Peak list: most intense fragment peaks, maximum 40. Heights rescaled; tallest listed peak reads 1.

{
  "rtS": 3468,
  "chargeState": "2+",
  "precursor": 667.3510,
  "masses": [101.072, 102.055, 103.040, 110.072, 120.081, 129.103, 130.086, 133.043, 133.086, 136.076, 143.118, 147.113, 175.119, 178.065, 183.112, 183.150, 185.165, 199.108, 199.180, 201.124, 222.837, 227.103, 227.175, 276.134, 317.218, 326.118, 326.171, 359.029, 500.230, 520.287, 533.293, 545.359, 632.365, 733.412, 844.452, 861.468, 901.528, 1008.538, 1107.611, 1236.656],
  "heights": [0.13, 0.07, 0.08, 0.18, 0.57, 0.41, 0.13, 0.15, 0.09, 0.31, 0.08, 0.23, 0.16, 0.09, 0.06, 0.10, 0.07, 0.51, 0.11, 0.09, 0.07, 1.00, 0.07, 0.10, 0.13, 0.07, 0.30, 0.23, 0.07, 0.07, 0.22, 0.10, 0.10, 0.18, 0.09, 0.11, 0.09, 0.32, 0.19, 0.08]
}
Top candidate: PEVFQTVSEGLK, probability 0.99
Molecular formula: C60H96N14O20; Precursor error: -3.8 ppm; Bonds covered: 9 of 11; Protein: EH domain-containing protein 3 (EHD3, Q9NZN3); Residues: 15-26; Taxon: Homo sapiens; Residues the ladder does not order: S8-E9, G10-L11
Peak annotations: 101.072: Imm-Q; 102.055: Imm-E; 120.081: Imm-F; 129.103: y1-H2O; 130.086: y1-NH3; 147.113: y1; 183.112: int. TV-H2O; 199.108: a2; 201.124: int. TV; 227.103: b2; 276.134: int. FQ; 317.218: y3; 326.171: b3; 533.293: y5; 632.365: y6; 733.412: y7; 861.468: y8; 1008.538: y9; 1107.611: y10; 1236.656: y11

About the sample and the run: Organism: Homo sapiens. Conditions of this sample: material: liver tissue; method: LC-MS/MS, Q Exactive HF. Frag. method: HCD.